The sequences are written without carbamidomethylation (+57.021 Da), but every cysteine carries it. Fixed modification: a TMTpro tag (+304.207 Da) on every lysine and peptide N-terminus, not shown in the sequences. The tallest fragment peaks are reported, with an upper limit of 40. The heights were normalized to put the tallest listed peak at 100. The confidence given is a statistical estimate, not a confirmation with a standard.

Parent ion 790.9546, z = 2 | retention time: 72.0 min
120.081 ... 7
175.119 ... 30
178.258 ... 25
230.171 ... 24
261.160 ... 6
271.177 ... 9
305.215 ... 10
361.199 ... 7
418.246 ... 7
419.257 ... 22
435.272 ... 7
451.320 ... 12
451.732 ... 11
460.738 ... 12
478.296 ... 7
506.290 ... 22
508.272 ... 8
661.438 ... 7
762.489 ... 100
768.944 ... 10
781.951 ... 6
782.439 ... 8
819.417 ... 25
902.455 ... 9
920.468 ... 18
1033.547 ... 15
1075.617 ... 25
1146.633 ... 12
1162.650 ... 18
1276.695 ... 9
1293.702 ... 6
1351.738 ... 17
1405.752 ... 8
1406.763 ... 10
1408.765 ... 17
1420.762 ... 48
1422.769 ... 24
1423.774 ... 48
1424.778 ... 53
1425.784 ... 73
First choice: NSPTDTILFIR
Reliability: 0.99
Modified residues: only the fixed ones | Chemical formula: C65[13C]7H118N16[15N]2O21 | Theoretical neutral mass: 1579.8894 Da | Explained intensity: 48% | Protein: Myosin-binding protein C, cardiac-type (Mybpc3, O70468) | Organism: Mus musculus
Annotation: 175.119 [y1], 435.272 [y3], 661.438 [y5], 762.489 [y6], 1075.617 [y9], 1162.650 [y10], 419.257 [b1], 506.290 [b2], 819.417 [b5], 920.468 [b6], 1033.547 [b7], 1146.633 [b8], 1293.702 [b9], 271.177 [y2-NH3], 418.246 [y3-NH3], 902.455 [b6-H2O], 478.296 [a2], 781.951 [parent-H2O^2+], 782.439 [parent-NH3^2+], 261.160 [internal LF], 120.081 [immonium F], 305.215 [intact tag]

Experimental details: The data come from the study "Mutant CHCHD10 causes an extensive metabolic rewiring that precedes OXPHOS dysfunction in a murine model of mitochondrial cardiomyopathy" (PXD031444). The sample originates from Mus musculus. Experimental condition: material: heart. The proteins had been digested by trypsin. Acquisition: HCD on Orbitrap Fusion Lumos.